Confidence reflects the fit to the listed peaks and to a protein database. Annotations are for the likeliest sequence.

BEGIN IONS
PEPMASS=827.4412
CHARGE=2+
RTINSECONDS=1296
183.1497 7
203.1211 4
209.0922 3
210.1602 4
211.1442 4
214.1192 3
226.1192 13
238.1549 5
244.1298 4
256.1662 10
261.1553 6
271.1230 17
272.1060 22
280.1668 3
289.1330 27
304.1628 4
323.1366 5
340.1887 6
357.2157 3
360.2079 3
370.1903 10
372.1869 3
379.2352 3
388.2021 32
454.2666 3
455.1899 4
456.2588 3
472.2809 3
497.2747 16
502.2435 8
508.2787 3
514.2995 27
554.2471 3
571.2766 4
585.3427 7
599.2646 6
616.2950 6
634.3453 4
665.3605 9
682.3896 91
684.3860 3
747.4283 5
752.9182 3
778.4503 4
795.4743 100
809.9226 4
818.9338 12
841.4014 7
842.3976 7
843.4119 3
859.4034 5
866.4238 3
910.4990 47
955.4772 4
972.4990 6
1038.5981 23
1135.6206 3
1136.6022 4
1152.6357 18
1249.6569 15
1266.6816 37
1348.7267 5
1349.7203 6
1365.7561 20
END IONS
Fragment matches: y2 304.1628, y4 514.2995, y5 585.3427, y6 682.3896, y7 795.4743, y8 910.4990, y9 1038.5981, y10 1152.6357, y11 1266.6816, y12 1365.7561, y13^2 747.4283, b2 289.1330, b3 388.2021, b4 502.2435, b5 616.2950, b7 859.4034, b8 972.4990, y4-NH3 497.2747, y6-NH3 665.3605, y7-NH3 778.4503, y10-NH3 1135.6206, y11-NH3 1249.6569, y12-NH3 1348.7267, b2-H2O 271.1230, b2-NH3 272.1060, b3-H2O 370.1903, b5-NH3 599.2646, b7-H2O 841.4014, b8-NH3 955.4772, a3 360.2079, prec-NH3^2 818.9338, int LP-CO 183.1497, int LP 211.1442, int VN 214.1192, int KD 244.1298, int PIE 340.1887, int KDL 357.2157, int LPAP 379.2352, int KDLP 454.2666, int KVNN 456.2588, int PAPIE 508.2787, b7-H2O iso1 842.3976, y12-NH3 iso1 1349.7203
Best match: C[Carbamidomethyl]KVNNKDLPAPIER (99%)
Mods: carbamidomethylation on C1
Calculated mass: 1652.8668 Da
Error: +0.6 ppm
Explained intensity: 87%
Bonds covered: 11 of 13
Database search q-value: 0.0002
Residues the ladder does not order: P11-I12, E13-R14

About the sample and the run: enzyme=trypsin. Acquired on Q Exactive with HCD.